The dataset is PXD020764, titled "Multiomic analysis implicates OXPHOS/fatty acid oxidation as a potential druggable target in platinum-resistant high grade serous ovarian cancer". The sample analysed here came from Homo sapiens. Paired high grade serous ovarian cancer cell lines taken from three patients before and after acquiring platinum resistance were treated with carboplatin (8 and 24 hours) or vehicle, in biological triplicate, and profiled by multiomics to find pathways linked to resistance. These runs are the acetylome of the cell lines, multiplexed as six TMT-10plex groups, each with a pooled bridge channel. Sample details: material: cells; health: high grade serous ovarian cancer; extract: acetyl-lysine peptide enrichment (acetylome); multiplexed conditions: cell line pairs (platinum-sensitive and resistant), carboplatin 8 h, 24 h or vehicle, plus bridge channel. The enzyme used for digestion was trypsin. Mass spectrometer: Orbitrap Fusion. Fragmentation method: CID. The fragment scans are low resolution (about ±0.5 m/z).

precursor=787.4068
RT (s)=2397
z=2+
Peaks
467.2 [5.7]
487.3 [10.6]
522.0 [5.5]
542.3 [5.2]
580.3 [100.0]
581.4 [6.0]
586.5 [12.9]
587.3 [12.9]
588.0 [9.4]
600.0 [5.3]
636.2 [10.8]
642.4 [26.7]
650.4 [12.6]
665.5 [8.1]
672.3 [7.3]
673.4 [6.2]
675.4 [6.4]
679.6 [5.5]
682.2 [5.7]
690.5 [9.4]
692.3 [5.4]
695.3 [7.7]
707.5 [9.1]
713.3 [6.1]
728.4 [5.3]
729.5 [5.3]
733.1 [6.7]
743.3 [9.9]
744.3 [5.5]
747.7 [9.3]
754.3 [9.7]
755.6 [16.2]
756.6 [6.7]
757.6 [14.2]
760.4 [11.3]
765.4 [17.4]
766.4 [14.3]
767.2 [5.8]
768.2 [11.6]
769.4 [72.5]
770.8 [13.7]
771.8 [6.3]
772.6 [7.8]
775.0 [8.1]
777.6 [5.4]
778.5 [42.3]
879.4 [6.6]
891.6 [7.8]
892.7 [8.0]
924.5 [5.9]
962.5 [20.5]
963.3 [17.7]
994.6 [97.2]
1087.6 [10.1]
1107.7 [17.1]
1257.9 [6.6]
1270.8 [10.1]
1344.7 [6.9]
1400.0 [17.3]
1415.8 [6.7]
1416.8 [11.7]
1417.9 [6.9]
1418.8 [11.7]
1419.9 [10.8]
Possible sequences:
  [+229.1629]-SK[+42.0106]YQTDLYER (secure)
Modified residues: a TMT 6/10/11-plex tag on the N-terminus and acetylation on K2
Molecular formula: C67[13C]4H109N16[15N]O23
Bonds covered: 6 of 9
Species: Homo sapiens
Observed mass: 1572.799 Da
Residues the ladder does not order: S1-K2, Q4-T5, E9-R10
Fragment annotation: y3 at 467.2 | b2 at 487.3 | y4 at 580.3 | y4+i at 581.4 | b3 at 650.4 | y5 at 695.3 | b4-H2O at 760.4 | b5 at 879.4 | y7 at 924.5 | b6 at 994.6 | y8 at 1087.6 | b7 at 1107.7 | b8 at 1270.8